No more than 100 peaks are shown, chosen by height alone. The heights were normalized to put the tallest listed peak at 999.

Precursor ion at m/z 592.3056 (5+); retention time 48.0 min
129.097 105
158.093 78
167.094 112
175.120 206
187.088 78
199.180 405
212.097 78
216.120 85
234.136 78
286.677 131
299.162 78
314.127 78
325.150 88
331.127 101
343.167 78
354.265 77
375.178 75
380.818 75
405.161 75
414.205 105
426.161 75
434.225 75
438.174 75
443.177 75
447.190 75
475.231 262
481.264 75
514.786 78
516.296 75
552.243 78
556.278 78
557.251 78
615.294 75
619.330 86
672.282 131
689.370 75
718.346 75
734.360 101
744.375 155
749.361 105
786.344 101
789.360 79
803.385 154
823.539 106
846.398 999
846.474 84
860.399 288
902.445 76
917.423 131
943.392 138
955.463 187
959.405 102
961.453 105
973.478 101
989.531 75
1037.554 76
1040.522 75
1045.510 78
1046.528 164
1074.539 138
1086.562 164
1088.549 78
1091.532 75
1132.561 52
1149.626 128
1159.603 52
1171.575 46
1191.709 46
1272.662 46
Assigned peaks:
175.120 → y1
475.231 → y5
749.361 → y7
375.178 → y7(2+)
846.398 → y8
1132.561 → y11
744.375 → y15(2+)
1086.562 → b10
158.093 → y1-NH3
615.294 → y12-NH3(2+)
199.180 → a2
447.190 → internal PSFD
Candidate sequences:
1. LLGAERPSFDTIVASGPNSAKPHHGAGDR 90%
Calculated mass: 2956.4904 Da | Precursor error: +0.4 ppm | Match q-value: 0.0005 | Protein match: Xaa-Pro aminopeptidase (Cgl1620, Q8NQ32) | Location: 183-211 | Taxon: Corynebacterium glutamicum

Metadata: The sample was obtained from Corynebacterium glutamicum ATCC 13032. The sample: strain: ATCC 13032; genotype: wild type; material: cells; medium: glucose minimal medium; time: late exponential phase; treatment: regular iron; dose: 36 µM iron. Cleavage enzyme: trypsin. Measured on TripleTOF 6600.